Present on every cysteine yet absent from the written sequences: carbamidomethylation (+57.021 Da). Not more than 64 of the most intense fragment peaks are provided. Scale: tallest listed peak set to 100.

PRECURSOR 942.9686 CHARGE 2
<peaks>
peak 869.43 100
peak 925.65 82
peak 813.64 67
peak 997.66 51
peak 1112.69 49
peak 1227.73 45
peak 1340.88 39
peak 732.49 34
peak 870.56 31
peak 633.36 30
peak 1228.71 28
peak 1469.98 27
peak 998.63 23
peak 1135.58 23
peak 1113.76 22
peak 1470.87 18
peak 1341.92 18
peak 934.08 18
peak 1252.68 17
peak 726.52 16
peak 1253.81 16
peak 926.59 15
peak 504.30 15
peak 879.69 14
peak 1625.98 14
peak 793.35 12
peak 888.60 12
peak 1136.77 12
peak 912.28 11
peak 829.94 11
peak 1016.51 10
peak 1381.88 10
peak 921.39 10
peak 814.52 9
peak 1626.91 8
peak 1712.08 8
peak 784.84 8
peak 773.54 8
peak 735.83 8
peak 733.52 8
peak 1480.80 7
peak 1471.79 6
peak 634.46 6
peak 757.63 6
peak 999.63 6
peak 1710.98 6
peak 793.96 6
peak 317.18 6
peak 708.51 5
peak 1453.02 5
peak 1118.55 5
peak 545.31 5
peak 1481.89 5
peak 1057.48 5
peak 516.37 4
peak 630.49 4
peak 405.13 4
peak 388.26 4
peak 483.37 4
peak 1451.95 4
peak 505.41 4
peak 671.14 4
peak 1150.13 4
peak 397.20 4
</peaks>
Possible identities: {"MQGVEIDDKHVEVMVR": 0.99}
PTMs: none | Molecular formula: C79H133N23O26S2 | Calculated mass: 1883.9234 Da | Matched intensity: 74% | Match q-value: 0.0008 | Protein match: DNA-directed RNA polymerase subunit beta' (rpoC, P60284) | Residues: 1061-1076 | Organism: Staphylococcus aureus | Observed mass: 1883.923 Da
Annotated peaks:
405.13: y3
504.30: y4
633.36: y5
732.49: y6
869.43: y7
997.66: y8
1112.69: y9
1227.73: y10
1340.88: y11
671.14: y11 2+
1469.98: y12
1625.98: y14
813.64: y14 2+
317.18: b3
545.31: b5
773.54: b7
888.60: b8
1016.51: b9
1252.68: b11
1381.88: b12
1480.80: b13
1710.98: b15
1451.95: y12-H2O
726.52: y12-H2O 2+
1135.58: b10-H2O
630.49: a6
934.08: precursor-H2O 2+
505.41: y4 iso1
634.46: y5 iso1
733.52: y6 iso1
870.56: y7 iso1
1113.76: y9 iso1
1136.77: b10-H2O iso1
1228.71: y10 iso1
1253.81: b11 iso1
1341.92: y11 iso1
1470.87: y12 iso1
1481.89: b13 iso1
1626.91: y14 iso1

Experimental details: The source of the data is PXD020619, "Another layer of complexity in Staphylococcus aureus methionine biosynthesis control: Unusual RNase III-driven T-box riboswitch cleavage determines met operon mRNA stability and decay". This sample is of Staphylococcus aureus subsp. aureus str. Newman origin. Conditions of this sample: strain: Newman; material: cells; medium: chemically defined medium without methionine; treatment: methionine addition after methionine deprivation; dose: 10 mM methionine. The protease used was trypsin. Fragments were measured at unit resolution, so match them within 0.5 m/z.